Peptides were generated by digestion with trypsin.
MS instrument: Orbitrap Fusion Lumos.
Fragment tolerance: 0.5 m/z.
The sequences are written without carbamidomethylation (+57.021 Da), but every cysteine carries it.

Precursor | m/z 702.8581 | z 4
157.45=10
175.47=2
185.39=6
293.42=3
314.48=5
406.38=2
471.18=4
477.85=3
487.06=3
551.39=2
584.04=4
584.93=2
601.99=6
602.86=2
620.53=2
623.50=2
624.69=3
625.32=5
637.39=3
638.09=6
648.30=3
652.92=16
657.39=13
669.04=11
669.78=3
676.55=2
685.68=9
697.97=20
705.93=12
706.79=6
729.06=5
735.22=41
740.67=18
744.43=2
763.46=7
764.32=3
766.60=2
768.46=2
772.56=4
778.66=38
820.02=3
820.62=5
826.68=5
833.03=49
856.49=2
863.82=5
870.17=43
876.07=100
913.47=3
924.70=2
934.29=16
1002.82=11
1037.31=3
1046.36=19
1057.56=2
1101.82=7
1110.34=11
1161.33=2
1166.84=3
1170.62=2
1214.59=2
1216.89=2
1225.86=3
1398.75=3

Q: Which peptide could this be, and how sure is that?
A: {"AIEYIQSHDLLDHATEVGAWIRDR": "confident, 99%"}

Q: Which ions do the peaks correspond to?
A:
* 487.06 = y(8) 2+
* 551.39 = y(9) 2+
* 601.99 = y(10) 2+
* 637.39 = y(11) 2+
* 669.04 = y(17) 3+
* 697.97 = y(18) 3+
* 705.93 = y(12) 2+
* 740.67 = y(19) 3+
* 763.46 = y(13) 2+
* 820.02 = y(14) 2+
* 856.49 = y(7)-NH3
* 934.29 = y(16) 2+
* 1002.82 = y(17) 2+
* 1046.36 = y(18) 2+
* 1057.56 = b(9)
* 1110.34 = y(19) 2+
* 1166.84 = y(20) 2+
* 1170.62 = b(10)
* 1398.75 = b(12)

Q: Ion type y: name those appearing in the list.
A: y8, y9, y10, y11, y12, y13, y14, y16, y17, y18, y19 and y20.

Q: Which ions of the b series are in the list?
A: b9, b10 and b12.

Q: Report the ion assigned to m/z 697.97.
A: At m/z 697.97 the ion is y(18) 3+, which denotes the last 18 residues (SHDLLDHATEVGAWIRDR), charge 3+.